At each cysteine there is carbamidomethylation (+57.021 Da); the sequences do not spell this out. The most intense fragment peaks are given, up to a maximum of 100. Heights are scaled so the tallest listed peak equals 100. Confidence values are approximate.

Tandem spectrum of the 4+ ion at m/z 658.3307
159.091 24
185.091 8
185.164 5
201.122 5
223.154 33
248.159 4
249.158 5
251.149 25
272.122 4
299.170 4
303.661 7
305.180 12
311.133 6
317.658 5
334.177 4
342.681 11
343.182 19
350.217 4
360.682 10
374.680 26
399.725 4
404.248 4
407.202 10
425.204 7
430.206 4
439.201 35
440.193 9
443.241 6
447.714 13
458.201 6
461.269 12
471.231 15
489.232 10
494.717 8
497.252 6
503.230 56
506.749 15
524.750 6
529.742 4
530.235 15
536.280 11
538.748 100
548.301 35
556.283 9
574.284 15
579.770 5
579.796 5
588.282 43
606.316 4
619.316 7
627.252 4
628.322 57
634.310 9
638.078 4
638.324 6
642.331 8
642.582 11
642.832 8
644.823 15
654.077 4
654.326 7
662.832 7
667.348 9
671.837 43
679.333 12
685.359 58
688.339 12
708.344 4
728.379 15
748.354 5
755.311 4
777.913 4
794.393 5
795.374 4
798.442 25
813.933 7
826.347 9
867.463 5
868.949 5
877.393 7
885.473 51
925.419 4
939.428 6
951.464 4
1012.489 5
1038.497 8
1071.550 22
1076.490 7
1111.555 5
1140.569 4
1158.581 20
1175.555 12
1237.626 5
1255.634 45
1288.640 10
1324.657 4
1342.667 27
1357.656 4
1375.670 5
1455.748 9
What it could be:
* HIVM(+15.99)HNEQAVISPSWSIHSGVGTK (50%)
* HLVM(+15.99)HNEQAVISPSWSIHSGVGTK (50%)
Leucine and isoleucine cannot be told apart here.
Peak annotations (first sequence): 159.09 is W immonium | 185.09 is int(SP) | 201.12 is int(IS) | 223.15 is a2 | 248.16 is y2 | 251.15 is b2 | 272.12 is int(SPS) | 299.17 is int(QAV) | 305.18 is y3 | 317.66 is b5^2 | 334.18 is y7-H2O^2 | 343.18 is y7^2 | 350.22 is b3 | 374.68 is b6^2 | 399.73 is y8^2 | 404.25 is y4 | 439.20 is b7^2 | 443.24 is y9^2 | 458.20 is int(SPSW) | 461.27 is y5 | 494.72 is b8-NH3^2 | 497.25 is b4 | 503.23 is b8^2 | 529.74 is b9-H2O^2 | 530.24 is b9-NH3^2 | 536.28 is y10^2 | 538.75 is b9^2 | 548.30 is y6 | 579.77 is b10-NH3^2 | 579.80 is y11^2 | 588.28 is b10^2 | 606.32 is a5 | 619.32 is y12-H2O^2 | 628.32 is y12^2 | 634.31 is b5 | 642.33 is precursor-CH4SO^4 | 642.58 is precursor-CH4SO^4 13C | 642.83 is precursor-CH4SO^4 13C2 | 644.82 is b11^2 | 654.08 is precursor-NH3^4 | 654.33 is precursor-NH3^4 13C | 662.83 is y13-H2O^2 | 667.35 is y7-H2O | 671.84 is y13^2 | 679.33 is b12-H2O^2 | 685.36 is y7 | 688.34 is b12^2 | 708.34 is int(PSWSIH) | 728.38 is y14^2 | 748.35 is b6 | 777.91 is y15^2 | 798.44 is y8 | 867.46 is y9-H2O | 868.95 is y17-NH3^2 | 877.39 is b7 | 885.47 is y9 | 1012.49 is b9-CH4SO | 1071.55 is y10 | 1076.49 is b9 | 1111.56 is b10-CH4SO | 1140.57 is y11-H2O | 1158.58 is y11 | 1175.56 is b10 | 1237.63 is y12-H2O | 1255.63 is y12 | 1288.64 is b11 | 1324.66 is y13-H2O | 1342.67 is y13 | 1357.66 is b12-H2O | 1375.67 is b12 | 1455.75 is y14

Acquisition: Peptides were produced with trypsin as the protease. Fragmentation: HCD; instrument: Orbitrap Fusion Lumos.